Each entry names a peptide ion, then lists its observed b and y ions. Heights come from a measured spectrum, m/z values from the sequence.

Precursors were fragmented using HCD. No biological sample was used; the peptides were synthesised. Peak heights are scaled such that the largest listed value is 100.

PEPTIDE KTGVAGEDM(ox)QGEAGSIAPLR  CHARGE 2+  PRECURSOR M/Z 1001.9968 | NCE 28
```
  (175.119,23) y1
  (230.150,9) b2
  (385.256,100) y3
  (386.240,30) b4
  (456.293,70) y4
  (457.277,41) b5
  (514.298,5) b6
  (569.377,14) y5
  (643.341,27) b7
  (656.409,19) y6
  (713.430,44) y7
  (758.368,90) b8
  (784.468,61) y8
  (809.380,6) y16^2
  (887.425,26) y18^2
  (913.510,5) y9
  (937.949,38) y19^2
  (1033.462,15) b10
  (1098.590,18) y11
  (1219.526,22) b12
  (1245.626,57) y12
  (1290.563,6) b13
  (1360.653,22) y13
  (1546.717,31) y15
  (1547.701,29) b16
  (1617.754,24) y16
  (1618.738,24) b17
```

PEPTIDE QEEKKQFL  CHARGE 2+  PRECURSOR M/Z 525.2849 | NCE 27
```
  (132.102,21) y1
  (258.108,46) b2
  (279.170,90) y2
  (332.213,23) y5^2
  (387.151,13) b3
  (396.734,18) y6^2
  (407.229,9) y3
  (459.738,100) b7^2
  (461.256,12) y7^2
  (535.324,28) y4
  (643.341,15) b5
  (663.419,46) y5
  (771.400,28) b6
  (792.461,83) y6
  (921.504,24) y7
```

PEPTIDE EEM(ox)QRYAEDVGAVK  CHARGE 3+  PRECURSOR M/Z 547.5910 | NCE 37
```
  (147.113,100) y1
  (246.181,56) y2
  (317.218,12) y3
  (374.240,83) y4
  (473.308,53) y5
  (554.293,22) y10^2
  (588.335,56) y6
  (618.323,24) y11^2
  (691.840,20) y12^2
  (717.378,43) y7
  (788.415,27) y8
  (951.478,10) y9
```

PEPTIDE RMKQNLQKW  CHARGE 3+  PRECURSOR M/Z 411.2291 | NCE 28
```
  (205.097,70) y1
  (272.655,24) b4^2
  (287.671,3) y4^2
  (288.149,51) b2
  (329.676,10) b5^2
  (333.192,44) y2
  (386.218,21) b6^2
  (416.244,57) b3
  (450.248,23) b7^2
  (461.251,29) y3
  (514.295,100) b8^2
  (544.302,32) b4
  (574.335,22) y4
  (658.345,17) b5
  (688.378,21) y5
  (771.429,20) b6
  (899.488,40) b7
```

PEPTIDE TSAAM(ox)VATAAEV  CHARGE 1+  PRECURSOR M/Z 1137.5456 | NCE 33
```
  (189.087,8) b2
  (260.124,35) b3
  (331.161,87) b4
  (478.197,100) b5
  (577.265,86) b6
  (648.302,48) b7
  (749.350,17) b8
  (820.387,19) b9
  (891.424,9) b10
```

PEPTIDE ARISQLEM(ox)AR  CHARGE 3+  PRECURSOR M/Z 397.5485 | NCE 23
```
  (175.119,5) y1
  (197.099,2) y3^2
  (214.634,2) b4^2
  (228.146,6) b2
  (246.156,12) y2
  (261.621,4) y4^2
  (278.664,9) b5^2
  (318.163,12) y5^2
  (335.206,4) b6^2
  (341.230,9) b3
  (393.191,56) y3
  (399.727,2) b7^2
  (428.262,18) b4
  (473.245,1) b8^2
  (522.234,99) y4
  (556.320,100) b5
  (635.318,41) y5
  (669.404,22) b6
  (798.447,2) b7
```

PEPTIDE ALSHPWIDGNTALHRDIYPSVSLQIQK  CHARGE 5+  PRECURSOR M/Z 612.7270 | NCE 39
```
  (147.113,89) y1
  (185.128,56) b2
  (275.171,73) y2
  (315.203,10) y5^2
  (388.255,80) y3
  (409.219,74) b4
  (500.295,19) y9^2
  (506.272,12) b5
  (516.314,55) y4
  (557.290,5) b15^3
  (595.632,17) b16^3
  (596.791,9) b11^2
  (629.398,29) y5
  (632.309,5) b12^2
  (633.327,14) b17^3
  (688.852,57) b13^2
  (692.352,29) b6
  (695.048,12) y18^3
  (716.430,100) y6
  (757.381,11) b14^2
  (805.436,20) b7
  (815.499,25) y7
  (835.432,47) b15^2
  (842.462,9) y14^2
  (892.945,19) b16^2
  (902.531,24) y8
  (920.462,18) b8
  (949.487,20) b17^2
  (999.583,27) y9
  (1031.019,14) b18^2
  (1091.527,12) b10
  (1192.575,7) b11
  (1376.696,17) b13
```

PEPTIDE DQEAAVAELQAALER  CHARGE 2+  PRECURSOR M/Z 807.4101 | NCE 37
```
  (175.119,26) y1
  (244.093,58) b2
  (304.162,4) y2
  (373.135,32) b3
  (417.246,8) y3
  (444.173,21) b4
  (488.283,9) y4
  (515.210,14) b5
  (559.320,14) y5
  (614.278,3) b6
  (687.378,15) y6
  (800.462,35) y7
  (929.505,32) y8
  (1000.542,100) y9
  (1099.611,58) y10
  (1170.648,47) y11
  (1241.685,28) y12
  (1370.727,14) y13
```